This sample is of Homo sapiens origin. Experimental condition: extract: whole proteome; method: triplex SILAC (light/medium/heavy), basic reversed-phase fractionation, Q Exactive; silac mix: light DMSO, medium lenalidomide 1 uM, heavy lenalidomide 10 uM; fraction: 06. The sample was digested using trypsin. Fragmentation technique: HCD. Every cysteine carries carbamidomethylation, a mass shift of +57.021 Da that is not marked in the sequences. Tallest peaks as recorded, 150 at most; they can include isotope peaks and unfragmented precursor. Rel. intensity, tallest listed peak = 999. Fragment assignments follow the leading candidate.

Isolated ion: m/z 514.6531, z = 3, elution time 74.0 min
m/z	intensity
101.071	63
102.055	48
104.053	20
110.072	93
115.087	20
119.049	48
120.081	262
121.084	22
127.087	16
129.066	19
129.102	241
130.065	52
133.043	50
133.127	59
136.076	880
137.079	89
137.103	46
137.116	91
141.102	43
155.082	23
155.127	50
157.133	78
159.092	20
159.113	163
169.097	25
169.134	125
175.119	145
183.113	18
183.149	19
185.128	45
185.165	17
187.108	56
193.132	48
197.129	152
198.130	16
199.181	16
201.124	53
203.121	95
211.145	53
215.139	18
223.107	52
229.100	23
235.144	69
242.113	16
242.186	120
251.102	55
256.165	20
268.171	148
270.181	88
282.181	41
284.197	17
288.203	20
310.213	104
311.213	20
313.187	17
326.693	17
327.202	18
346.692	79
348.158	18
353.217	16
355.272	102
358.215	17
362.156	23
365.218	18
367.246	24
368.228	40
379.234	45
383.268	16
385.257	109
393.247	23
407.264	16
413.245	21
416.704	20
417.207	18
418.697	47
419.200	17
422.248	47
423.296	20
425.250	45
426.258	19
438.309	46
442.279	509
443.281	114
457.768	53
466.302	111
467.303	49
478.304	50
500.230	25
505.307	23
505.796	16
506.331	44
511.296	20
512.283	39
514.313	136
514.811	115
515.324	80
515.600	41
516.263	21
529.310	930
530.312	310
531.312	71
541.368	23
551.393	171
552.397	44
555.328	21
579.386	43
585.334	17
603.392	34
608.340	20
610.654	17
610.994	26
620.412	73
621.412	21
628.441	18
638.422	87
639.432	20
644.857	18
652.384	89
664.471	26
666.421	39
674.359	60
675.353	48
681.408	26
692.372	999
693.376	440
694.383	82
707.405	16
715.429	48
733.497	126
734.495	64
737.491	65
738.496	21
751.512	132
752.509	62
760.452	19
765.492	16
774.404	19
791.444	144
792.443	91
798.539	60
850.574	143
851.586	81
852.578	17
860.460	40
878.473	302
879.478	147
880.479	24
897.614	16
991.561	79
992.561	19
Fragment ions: 175.119 y1 +R; 288.203 y2 +L; 385.257 y3 +P; 193.132 y3 2+; 442.279 y4 +G; 529.310 y5 +S; 692.372 y6 +Y; 346.692 y6 2+; 791.444 y7 +V; 878.473 y8 +S; 991.561 y9 +I; 242.186 b2 +IK; 355.272 b3 +I; 551.393 b5 +PV; 664.471 b6 +I; 751.512 b7 +S; 850.574 b8 +V; 367.246 y3-H2O; 368.228 y3-NH3; 425.250 y4-NH3; 511.296 y5-H2O; 512.283 y5-NH3; 674.359 y6-H2O; 675.353 y6-NH3; 860.460 y8-H2O; 585.334 y11-H2O 2+; 169.134 b3-H2O 2+; 733.497 b7-H2O; 127.087 internal GP-CO; 155.082 internal GP; 159.113 internal SV-CO; 169.097 internal SV-H2O; 183.113 internal IS-H2O; 183.149 internal IP-CO; 187.108 internal SV; 197.129 internal PV; 201.124 internal IS; 211.145 internal IP; 223.107 internal YS-CO; 242.113 internal SGP; 251.102 internal YS; 310.213 internal IPV; 423.296 internal IPVI; 438.309 internal KIPV; 136.076 imm. Y; 137.079 imm. Y isotope; 198.130 internal PV isotope; 311.213 internal IPV isotope; 426.258 y4-NH3 isotope; 443.281 y4 isotope; 530.312 y5 isotope; 531.312 y5 2nd isotope; 552.397 b5 isotope; 693.376 y6 isotope; 694.383 y6 2nd isotope; 734.495 b7-H2O isotope; 792.443 y7 isotope; 879.478 y8 isotope; 880.479 y8 2nd isotope; 992.561 y9 isotope
Suggested sequence: IKIPVISVYSGPLR (confidence 0.99)
PTMs: none
Mass error: +2.2 ppm
Cleavages seen: 11 of 13
Taxon: Homo sapiens